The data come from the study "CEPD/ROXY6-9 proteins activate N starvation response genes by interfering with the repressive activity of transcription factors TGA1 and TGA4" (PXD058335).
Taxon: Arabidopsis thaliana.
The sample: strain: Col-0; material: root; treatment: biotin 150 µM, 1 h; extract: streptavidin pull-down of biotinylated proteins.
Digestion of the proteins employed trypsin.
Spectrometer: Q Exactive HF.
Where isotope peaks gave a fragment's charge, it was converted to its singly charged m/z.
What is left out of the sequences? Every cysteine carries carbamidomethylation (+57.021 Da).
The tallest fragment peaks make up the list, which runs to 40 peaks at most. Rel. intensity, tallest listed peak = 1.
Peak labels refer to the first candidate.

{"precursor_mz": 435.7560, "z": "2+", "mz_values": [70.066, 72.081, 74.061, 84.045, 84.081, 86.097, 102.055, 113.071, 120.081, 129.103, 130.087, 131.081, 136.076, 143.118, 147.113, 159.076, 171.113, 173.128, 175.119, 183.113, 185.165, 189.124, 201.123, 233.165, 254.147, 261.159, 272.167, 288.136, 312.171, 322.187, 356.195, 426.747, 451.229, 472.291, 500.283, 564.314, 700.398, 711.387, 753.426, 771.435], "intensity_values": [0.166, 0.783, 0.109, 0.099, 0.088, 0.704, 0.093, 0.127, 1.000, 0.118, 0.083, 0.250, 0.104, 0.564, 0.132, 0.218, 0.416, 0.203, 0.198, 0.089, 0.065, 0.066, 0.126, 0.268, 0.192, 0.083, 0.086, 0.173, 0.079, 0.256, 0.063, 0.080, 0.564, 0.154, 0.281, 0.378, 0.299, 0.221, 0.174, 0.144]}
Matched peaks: no assignments
Leading candidate: unidentified
Observed mass: 869.497 Da